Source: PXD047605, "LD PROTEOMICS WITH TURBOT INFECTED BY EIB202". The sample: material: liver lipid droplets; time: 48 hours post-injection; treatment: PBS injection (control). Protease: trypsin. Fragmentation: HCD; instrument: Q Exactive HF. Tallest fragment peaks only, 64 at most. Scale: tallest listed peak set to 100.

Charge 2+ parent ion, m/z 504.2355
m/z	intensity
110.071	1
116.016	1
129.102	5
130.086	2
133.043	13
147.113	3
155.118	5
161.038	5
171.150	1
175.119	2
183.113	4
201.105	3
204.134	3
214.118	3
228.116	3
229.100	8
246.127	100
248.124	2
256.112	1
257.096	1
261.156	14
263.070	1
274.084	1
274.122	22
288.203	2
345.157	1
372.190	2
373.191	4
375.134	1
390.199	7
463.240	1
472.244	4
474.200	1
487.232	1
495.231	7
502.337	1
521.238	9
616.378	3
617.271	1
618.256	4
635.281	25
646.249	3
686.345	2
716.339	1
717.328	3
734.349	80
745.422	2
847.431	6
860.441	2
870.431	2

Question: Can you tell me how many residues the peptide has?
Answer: 9 residues long.

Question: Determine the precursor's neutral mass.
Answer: With 1.00728 as the proton mass, (m/z − 1.00728) × 2 = 1006.456 Da.

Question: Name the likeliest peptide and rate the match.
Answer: C[Carbamidomethyl]IVNMEGGK
Posterior probability: 99%

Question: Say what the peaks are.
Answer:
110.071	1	none
116.016	1	none
129.102	5	y1-H2O
130.086	2	y1-NH3
133.043	13	a1
147.113	3	y1
155.118	5	none
161.038	5	none
171.150	1	none
175.119	2	none
183.113	4	none
201.105	3	none
204.134	3	y2
214.118	3	internal VN
228.116	3	none
229.100	8	none
246.127	100	a2
248.124	2	none
256.112	1	b2-H2O
257.096	1	none
261.156	14	y3
263.070	1	none
274.084	1	none
274.122	22	b2
288.203	2	none
345.157	1	internal VNM
372.190	2	y4-H2O
373.191	4	b3
375.134	1	internal NME
390.199	7	y4
463.240	1	none
472.244	4	none
474.200	1	internal VNME
487.232	1	b4
495.231	7	precursor-H2O(2+)
502.337	1	none
521.238	9	y5
616.378	3	none
617.271	1	y6-H2O
618.256	4	y6-NH3
635.281	25	y6
646.249	3	none
686.345	2	none
716.339	1	y7-H2O
717.328	3	y7-NH3
734.349	80	y7
745.422	2	none
847.431	6	y8
860.441	2	none
870.431	2	none
Apparently also in the isolation window: M[Oxidation]DENTLLR [z=2] - y1 at 175.119 | b2 at 263.070 | y2 at 288.203 | y4 at 502.337 | y5 at 616.378 | y6 at 745.422 | y7 at 860.441